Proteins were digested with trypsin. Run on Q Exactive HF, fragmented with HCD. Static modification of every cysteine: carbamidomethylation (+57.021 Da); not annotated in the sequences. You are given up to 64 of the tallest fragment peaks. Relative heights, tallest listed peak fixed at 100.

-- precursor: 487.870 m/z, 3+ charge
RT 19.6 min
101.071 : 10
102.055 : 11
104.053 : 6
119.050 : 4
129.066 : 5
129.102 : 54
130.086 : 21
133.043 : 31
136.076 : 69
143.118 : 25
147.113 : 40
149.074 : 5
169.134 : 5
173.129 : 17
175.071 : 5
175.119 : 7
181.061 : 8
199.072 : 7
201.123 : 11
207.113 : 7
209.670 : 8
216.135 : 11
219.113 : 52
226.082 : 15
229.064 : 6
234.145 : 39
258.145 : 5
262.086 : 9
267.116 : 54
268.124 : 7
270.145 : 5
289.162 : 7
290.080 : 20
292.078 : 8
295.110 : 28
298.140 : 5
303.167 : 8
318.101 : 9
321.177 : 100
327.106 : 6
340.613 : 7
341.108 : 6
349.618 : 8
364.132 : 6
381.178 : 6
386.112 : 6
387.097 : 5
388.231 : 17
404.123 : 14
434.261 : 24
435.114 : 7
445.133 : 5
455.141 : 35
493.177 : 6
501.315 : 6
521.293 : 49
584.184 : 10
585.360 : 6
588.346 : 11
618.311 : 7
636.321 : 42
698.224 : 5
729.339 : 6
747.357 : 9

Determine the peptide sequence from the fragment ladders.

From precursor m/z 487.870 and charge 3+, the neutral mass comes to 1460.588 Da.

y series read C-terminus first; origin at water plus a proton (19.018):
y1 147.113: +128.095 = K
y2 234.145: +87.032 = S
y3 321.177: +87.032 = S
y4 434.261: +113.084 = L/I
y5 521.293: +87.032 = S
y6 636.321: +115.028 = D
How far from the last y ion to MH+? 825.27 = an unassigned stretch

From the N-terminus, the b series, with one proton (1.007) as its origin:
b2 295.110: +294.103 = perhaps F + M(+15.99), or M + Y (order unknown)
b3 455.141: +160.031 = C(+57.02)
b4 584.184: +129.043 = E
b5 698.224: +114.040 = N

b 698.224 plus y 636.321 differs from the neutral mass plus two protons by 128.06 = Q

Combined: [gap 294.103]CENQDSLSSK. These steps give only the mass of each gap. Mass does not tell L from I, so L stands for either.

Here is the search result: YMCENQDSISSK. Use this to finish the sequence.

YM accounts for the 294.103 gap (calc. 294.104).
The peptide's calculated mass is 1460.591 Da.

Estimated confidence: 0.99
Matched peaks: 101.07 immonium Q, 102.06 immonium E, 104.05 immonium M, 129.10 y1-H2O, 130.09 y1-NH3, 133.04 immonium C(cam), 136.08 immonium Y, 147.11 y1, 173.13 internal-SI-CO, 175.07 internal-SS, 201.12 internal-SI, 216.14 y2-H2O, 234.15 y2, 262.09 internal-CE-CO, 267.12 a2, 290.08 internal-CE, 292.08 internal-MC, 295.11 b2, 303.17 y3-H2O, 321.18 y3, 386.11 internal-CEN-H2O, 404.12 internal-CEN, 434.26 y4, 455.14 b3, 521.29 y5, 584.18 b4, 618.31 y6-H2O, 636.32 y6, 698.22 b5, 747.36 y7-NH3